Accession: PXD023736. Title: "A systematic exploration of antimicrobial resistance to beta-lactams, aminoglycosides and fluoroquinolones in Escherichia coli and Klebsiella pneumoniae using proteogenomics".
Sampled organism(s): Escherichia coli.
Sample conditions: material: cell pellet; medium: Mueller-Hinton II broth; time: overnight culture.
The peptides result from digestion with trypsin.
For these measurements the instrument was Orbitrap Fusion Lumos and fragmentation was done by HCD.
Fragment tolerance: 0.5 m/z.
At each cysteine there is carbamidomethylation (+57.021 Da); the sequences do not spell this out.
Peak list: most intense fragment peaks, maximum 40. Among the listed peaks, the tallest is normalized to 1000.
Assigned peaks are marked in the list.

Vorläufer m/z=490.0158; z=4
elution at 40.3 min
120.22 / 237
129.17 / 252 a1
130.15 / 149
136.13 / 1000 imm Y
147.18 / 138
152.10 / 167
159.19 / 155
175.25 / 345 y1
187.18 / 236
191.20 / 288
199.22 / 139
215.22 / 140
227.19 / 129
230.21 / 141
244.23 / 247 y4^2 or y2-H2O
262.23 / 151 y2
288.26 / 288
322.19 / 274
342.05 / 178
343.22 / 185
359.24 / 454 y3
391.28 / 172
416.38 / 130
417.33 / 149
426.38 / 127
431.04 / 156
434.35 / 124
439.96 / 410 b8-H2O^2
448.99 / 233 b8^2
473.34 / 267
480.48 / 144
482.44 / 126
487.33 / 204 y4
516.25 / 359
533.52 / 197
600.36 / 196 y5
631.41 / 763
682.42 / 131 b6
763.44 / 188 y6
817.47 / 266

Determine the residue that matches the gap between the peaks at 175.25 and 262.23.
The step is 86.98; serine (S) has residue mass 87.03 and matches it.

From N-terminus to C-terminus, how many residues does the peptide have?
17 residues long.

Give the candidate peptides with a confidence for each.
RHGVTMLTLGQYLQPSR
Confidence: near certain, 99%
Other candidates: none in contention

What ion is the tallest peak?
That's imm Y at m/z 136.13, in other words the immonium ion of tyrosine.

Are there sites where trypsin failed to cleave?
The enzyme failed to cut after R1, giving a count of 1.

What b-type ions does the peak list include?
b6 and b8.

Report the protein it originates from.
Lipoyl synthase (lipA, P60718), residues 254 to 270.